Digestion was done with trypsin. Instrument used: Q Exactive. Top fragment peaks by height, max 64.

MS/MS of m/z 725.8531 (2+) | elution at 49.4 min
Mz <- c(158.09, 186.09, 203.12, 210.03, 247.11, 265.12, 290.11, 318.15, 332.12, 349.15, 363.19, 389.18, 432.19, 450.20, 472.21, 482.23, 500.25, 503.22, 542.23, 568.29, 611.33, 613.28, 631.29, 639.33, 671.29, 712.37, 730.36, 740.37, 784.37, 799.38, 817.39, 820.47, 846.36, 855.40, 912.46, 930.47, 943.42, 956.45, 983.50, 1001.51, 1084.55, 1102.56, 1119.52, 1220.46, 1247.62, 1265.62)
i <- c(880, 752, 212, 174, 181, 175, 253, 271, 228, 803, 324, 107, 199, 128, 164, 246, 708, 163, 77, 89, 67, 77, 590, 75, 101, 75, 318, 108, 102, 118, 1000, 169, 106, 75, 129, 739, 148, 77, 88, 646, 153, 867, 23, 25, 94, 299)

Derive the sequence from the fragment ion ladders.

Neutral precursor mass: 1449.692 Da, from m/z 725.8531 at charge 2+.

y ladder as read from the C-terminus, with water plus a proton (19.018) as the base:
y ion 363.19: +344.17 = an unread stretch
y ion 500.25: +137.06 = H
y ion 631.29: +131.04 = M
y ion 730.36: +99.07 = V
y ion 817.39: +87.03 = S
y ion 930.47: +113.08 = L/I
y ion 1001.51: +71.04 = A
y ion 1102.56: +101.05 = T
y ion 1265.62: +163.06 = Y
The whole peptide (MH+) lies 185.08 above the last y ion, matching tentatively A + N, or G + Q, order unknown

b ions: N-terminus first, starting mass one proton (1.007):
b2 186.09: +185.08 = tentatively A + N, or G + Q, order unknown
b3 349.15: +163.06 = Y
b4 450.20: +101.05 = T

Together the steps give <185.08>YTALSVMH<344.17>, with each open stretch written as its mass. L stands for leucine or isoleucine, which have the same mass.

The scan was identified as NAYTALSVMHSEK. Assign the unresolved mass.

The gap of 185.08 is NA, calculated 185.080.
The gap of 344.17 is SEK, calculated 344.170.
Total: 1449.692 Da calculated, 1449.692 Da from the precursor.

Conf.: 99%
Assignments: 158.09: a2 | 186.09: b2 | 247.11: int(YT-H2O) | 265.12: int(YT) | 318.15: int(SVM) | 332.12: b3-NH3 | 349.15: b3 | 363.19: y3 | 432.19: b4-H2O | 450.20: b4 | 482.23: y4-H2O | 500.25: y4 | 503.22: b5-H2O | 613.28: y5-H2O | 631.29: y5 | 730.36: y6 | 799.38: y7-H2O | 817.39: y7 | 912.46: y8-H2O | 930.47: y8 | 983.50: y9-H2O | 1001.51: y9 | 1084.55: y10-H2O | 1102.56: y10 | 1247.62: y11-H2O | 1265.62: y11